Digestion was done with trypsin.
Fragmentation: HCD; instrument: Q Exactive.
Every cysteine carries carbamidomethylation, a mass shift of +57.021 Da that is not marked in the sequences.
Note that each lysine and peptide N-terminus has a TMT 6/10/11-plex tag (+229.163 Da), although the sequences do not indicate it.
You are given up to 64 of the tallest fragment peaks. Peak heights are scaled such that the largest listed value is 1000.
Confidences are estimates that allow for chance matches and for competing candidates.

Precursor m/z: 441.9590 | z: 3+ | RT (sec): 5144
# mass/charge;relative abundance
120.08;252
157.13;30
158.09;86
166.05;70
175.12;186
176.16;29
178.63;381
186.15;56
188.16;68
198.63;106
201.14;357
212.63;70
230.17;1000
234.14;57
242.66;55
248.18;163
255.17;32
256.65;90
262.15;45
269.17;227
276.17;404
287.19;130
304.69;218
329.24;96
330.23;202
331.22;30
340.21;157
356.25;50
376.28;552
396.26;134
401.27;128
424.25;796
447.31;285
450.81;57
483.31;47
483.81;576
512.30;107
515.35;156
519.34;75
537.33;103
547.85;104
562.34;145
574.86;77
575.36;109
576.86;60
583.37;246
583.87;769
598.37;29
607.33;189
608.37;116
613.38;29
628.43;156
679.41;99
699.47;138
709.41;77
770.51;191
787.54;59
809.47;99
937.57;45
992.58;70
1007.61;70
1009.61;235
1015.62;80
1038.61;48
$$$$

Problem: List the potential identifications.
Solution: GHIAALRK 99%

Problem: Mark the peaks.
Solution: {"y1": 376.28, "y5": 787.54, "y6²⁺": 450.81, "y7²⁺": 519.34, "b1": 287.19, "b2": 424.25, "b2²⁺": 212.63, "b3": 537.33, "b3²⁺": 269.17, "b4": 608.37, "b4²⁺": 304.69, "b5": 679.41, "b5²⁺": 340.21, "y2-NH3": 515.35, "y3-NH3": 628.43, "y4-NH3": 699.47, "y5-NH3": 770.51, "a2": 396.26, "cleaved tag": 230.17}